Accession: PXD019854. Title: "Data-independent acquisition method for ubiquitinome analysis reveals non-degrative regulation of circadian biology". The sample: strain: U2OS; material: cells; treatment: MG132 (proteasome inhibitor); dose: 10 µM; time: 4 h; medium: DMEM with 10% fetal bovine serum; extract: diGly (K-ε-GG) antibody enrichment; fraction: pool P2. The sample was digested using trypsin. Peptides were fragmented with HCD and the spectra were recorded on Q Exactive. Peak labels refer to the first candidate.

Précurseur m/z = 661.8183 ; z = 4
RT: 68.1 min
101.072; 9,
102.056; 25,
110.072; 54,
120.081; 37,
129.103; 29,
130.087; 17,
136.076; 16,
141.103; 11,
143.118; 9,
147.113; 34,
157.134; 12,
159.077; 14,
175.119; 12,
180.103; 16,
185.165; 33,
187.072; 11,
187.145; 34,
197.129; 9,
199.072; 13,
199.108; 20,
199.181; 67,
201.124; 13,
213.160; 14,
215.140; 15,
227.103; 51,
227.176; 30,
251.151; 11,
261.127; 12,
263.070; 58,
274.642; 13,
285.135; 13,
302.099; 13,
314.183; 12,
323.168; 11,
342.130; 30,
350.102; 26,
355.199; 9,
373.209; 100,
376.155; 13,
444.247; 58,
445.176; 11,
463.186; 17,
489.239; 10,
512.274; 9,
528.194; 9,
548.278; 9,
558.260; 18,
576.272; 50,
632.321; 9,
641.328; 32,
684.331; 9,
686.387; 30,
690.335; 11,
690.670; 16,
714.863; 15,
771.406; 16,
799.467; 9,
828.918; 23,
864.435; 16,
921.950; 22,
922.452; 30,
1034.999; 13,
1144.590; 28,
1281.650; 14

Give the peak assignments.
y3 = 373.209 | a2 = 199.181 | internal M(ox)D = 263.070 | y4 = 444.247 | imm H = 110.072 | internal PE = 227.103 | b5 = 576.272 | imm F = 120.081 | y1 = 147.113 | y10++ = 641.328 | y5 = 686.387 | y15++ M+1 = 922.452 | internal PED = 342.130 | b2 = 227.176 | y1-H2O = 129.103 | y9 = 1144.590 | internal M(ox)DS = 350.102 | imm E = 102.056 | y13++ = 828.918 | y15++ = 921.950 | internal PE-CO = 199.108 | b5-H2O = 558.260 | y1-NH3 = 130.087 | internal LM(ox)DS = 463.186 | y17+++ M+1 = 690.670 | y12++ = 771.406 | y14++ = 864.435 | y11++ = 714.863 | y10 = 1281.650 | internal DA-CO = 159.077 | y17++ = 1034.999 | internal LM(ox)D = 376.155 | internal DAD = 302.099 | internal FH = 285.135 | internal K(gg)A = 314.183 | internal LM(ox) = 261.127 | internal DA = 187.072 | y17+++ = 690.335 | b4 = 489.239 | internal PEDAD = 528.194 | y10-H2O++ = 632.321 | y3-H2O = 355.199 | y6 = 799.467 | b5-CH4SO = 512.274 | a5 = 548.278

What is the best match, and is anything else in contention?
ILM(ox)DSPEDADLFHSEEIK(gg)APEK
P(correct): 99%

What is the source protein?
5'-AMP-activated protein kinase subunit beta-1 (PRKAB1, Q9Y478), residues 36 to 57.

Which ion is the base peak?
That's y3 at m/z 373.209, in other words the last 3 residues (PEK), charge 1+.

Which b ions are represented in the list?
b2, b4 and b5.

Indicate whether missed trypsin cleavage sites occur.
No.